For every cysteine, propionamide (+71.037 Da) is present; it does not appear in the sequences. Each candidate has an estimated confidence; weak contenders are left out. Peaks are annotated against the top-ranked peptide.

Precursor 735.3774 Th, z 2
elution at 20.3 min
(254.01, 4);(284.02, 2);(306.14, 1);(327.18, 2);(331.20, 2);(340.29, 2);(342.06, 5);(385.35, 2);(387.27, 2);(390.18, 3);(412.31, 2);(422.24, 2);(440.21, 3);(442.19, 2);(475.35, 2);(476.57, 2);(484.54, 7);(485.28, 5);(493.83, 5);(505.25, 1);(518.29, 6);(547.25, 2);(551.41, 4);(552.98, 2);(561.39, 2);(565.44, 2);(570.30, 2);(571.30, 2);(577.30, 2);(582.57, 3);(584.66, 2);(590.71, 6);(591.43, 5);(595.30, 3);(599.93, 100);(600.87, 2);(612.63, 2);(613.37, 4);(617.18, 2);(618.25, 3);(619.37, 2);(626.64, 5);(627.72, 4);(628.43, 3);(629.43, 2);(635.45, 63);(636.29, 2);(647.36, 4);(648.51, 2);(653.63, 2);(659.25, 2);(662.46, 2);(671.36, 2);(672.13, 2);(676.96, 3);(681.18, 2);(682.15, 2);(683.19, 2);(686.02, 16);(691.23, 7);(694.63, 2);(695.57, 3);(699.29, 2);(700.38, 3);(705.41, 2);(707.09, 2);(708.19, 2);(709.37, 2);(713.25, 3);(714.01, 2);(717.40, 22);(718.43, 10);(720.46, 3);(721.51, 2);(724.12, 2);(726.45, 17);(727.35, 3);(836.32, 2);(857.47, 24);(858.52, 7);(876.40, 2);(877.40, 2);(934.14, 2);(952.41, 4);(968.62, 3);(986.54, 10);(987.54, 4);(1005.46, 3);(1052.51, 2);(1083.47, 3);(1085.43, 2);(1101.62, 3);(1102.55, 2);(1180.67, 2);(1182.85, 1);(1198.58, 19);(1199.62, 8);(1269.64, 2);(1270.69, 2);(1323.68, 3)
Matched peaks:
| m/z | ion |
|---|---|
| 390.18 | y3 |
| 518.29 | y4 |
| 647.36 | y5 |
| 857.47 | y7 |
| 986.54 | y8 |
| 493.83 | y8++ |
| 1101.62 | y9 |
| 551.41 | y9++ |
| 1198.58 | y10 |
| 599.93 | y10++ |
| 1269.64 | y11 |
| 635.45 | y11++ |
| 686.02 | y12++ |
| 613.37 | b6 |
| 952.41 | b9 |
| 1323.68 | b12 |
| 1083.47 | y9-H2O |
| 595.30 | b6-H2O |
| 726.45 | precursor-H2O++ |
| 648.51 | y5 isotope |
| 858.52 | y7 isotope |
| 987.54 | y8 isotope |
| 1102.55 | y9 isotope |
| 1199.62 | y10 isotope |
| 1270.69 | y11 isotope |
Top candidate: VTAPDEPIEKNEK - confident
PTMs: none; Explained intensity: 60%; Backbone bonds with an ion: 10 of 12; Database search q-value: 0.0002; Precursor neutral mass: 1468.740 Da; Residues whose order the peaks leave open: P7-I8, N11-E12

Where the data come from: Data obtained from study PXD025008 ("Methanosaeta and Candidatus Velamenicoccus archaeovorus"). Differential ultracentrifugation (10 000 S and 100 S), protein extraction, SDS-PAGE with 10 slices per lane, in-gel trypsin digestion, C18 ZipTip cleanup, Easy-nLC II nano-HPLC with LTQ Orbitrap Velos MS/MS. Sample details: run type: fraction series; organism: Methanosaeta and Candidatus Velamenicoccus archaeovorus (enrichment culture); material: cells; medium: methanogenic medium with limonene as carbon source; extract: 10 000 S pellet (10kS cells); fraction: gel slice 04. Proteins were digested with trypsin. Acquisition: CID on LTQ Orbitrap Velos. Fragment m/z values are accurate only to about 0.5.